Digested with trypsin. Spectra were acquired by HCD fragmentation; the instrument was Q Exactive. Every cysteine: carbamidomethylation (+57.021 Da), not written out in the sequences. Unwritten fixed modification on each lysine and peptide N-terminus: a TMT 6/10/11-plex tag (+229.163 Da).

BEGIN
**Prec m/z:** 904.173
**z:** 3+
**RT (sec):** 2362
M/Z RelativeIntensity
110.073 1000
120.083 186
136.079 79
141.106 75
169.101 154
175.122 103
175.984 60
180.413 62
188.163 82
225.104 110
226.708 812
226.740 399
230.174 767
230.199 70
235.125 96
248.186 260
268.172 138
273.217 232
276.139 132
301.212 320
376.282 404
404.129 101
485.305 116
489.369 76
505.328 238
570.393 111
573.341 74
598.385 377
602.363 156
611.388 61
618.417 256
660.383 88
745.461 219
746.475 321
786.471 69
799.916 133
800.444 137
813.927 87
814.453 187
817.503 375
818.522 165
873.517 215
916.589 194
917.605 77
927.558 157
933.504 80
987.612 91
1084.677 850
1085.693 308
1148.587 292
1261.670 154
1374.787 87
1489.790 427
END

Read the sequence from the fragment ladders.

The neutral mass of the precursor (m/z 904.173, 3+) is 2709.497 Da.

y ions in order from the C-terminus, measured from water plus a proton (19.018):
y1 376.282: +357.264 = K(+229.16)
y2 505.328: +129.046 = E
y3 618.417: +113.089 = L/I
y4 746.475: +128.058 = Q
y5 817.503: +71.028 = A
y6 916.589: +99.086 = V
y7 987.612: +71.023 = A
y8 1084.677: +97.065 = P
Subtracting the last y ion from MH+: 1625.83 = a gap, not read here

Reading from the N-terminal end, the b series starts at a proton (1.007):
b1 301.212: +300.205 = A with the terminal +229.16
b3 485.305: +184.093 = possibly P + S
b4 598.385: +113.080 = L/I
b5 745.461: +147.076 = F
b6 873.517: +128.056 = Q
b8 1148.587: +275.070 = possibly C(+57.02) + D
b9 1261.670: +113.083 = L/I
b11 1489.790: +228.120 = possibly D + L/I, or E + V

Across the two ladders, b 1489.790 to the complement of y 1084.677: 137.04 = H

The steps fix A(184.093 Da)LFQ(275.070 Da)L(228.120 Da)HPAVAQLEK, where a mass stands for residues that they leave open. I and L are not distinguished.

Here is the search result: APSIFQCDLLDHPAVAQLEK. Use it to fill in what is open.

PS weighs 184.085, for the gap of 184.093.
C(cam)D weighs 275.058, for the gap of 275.070.
LD weighs 228.111, for the gap of 228.120.
The peptide's calculated mass is 2709.457 Da.

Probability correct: 99%
Marked peaks: 376.282 -> y1+ +K | 505.328 -> y2+ +E | 618.417 -> y3+ +L | 746.475 -> y4+ +Q | 817.503 -> y5+ +A | 916.589 -> y6+ +V | 987.612 -> y7+ +A | 1084.677 -> y8+ +P | 301.212 -> b1+ +A | 485.305 -> b3+ +PS | 598.385 -> b4+ +I | 745.461 -> b5+ +F | 873.517 -> b6+ +Q | 1148.587 -> b8+ +CD | 1261.670 -> b9+ +L | 1489.790 -> b11+ +LD | 813.927 -> b12++ +H | 602.363 -> y9-H2O++ | 660.383 -> y10-NH3++ | 273.217 -> a1+ | 570.393 -> a4+ | 141.106 -> internal-PA-CO | 169.101 -> internal-PA | 235.125 -> internal-HP | 268.172 -> internal-PAV | 276.139 -> internal-FQ | 404.129 -> internal-QCD | 110.073 -> imm(H) | 120.083 -> imm(F) | 230.174 -> intact tag | 917.605 -> y6+ M+1 | 1085.693 -> y8+ M+1